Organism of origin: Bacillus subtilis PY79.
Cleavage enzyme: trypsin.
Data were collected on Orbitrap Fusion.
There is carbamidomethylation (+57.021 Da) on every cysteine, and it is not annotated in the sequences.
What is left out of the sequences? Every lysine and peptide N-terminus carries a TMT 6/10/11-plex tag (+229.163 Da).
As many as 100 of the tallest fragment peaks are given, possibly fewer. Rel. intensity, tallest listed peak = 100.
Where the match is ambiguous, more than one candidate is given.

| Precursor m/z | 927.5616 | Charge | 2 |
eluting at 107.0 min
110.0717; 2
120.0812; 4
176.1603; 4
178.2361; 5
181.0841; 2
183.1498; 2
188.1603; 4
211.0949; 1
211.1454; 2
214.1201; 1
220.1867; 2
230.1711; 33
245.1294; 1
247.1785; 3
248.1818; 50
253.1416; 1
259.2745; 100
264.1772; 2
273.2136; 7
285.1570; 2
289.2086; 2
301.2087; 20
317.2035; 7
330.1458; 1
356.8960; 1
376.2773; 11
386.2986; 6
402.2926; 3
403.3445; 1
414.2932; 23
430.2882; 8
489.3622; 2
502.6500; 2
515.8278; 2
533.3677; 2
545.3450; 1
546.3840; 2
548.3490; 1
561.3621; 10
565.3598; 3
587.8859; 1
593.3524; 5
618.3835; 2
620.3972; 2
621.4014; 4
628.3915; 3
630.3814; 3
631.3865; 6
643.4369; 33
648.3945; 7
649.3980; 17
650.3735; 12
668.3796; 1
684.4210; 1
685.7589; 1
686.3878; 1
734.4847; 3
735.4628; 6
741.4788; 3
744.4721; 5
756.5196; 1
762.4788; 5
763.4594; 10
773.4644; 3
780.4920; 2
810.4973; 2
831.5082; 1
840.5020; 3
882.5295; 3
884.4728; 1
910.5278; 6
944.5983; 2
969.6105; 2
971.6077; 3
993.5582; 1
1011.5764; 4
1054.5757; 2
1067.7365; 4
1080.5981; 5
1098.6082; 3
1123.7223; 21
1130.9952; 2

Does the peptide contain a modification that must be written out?
No reportable modification.

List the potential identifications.
SLYGLFTSIPGLK
Assignment confidence: high

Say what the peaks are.
y4 643.4369
tag ion 230.1711
b4 650.3735
y1 376.2773
b5 763.4594
b2 430.2882
b1 317.2035
y10 2+ 631.3865
a5 735.4628
b6 910.5278
b8-H2O 1080.5981
b3 593.3524
b7 1011.5764
imm. F 120.0812
a6 882.5295
b8 1098.6082
a2 402.2926
a3 565.3598
y2 489.3622
y3 546.3840
a1 289.2086
y7 944.5983
b7-H2O 993.5582
y5 756.5196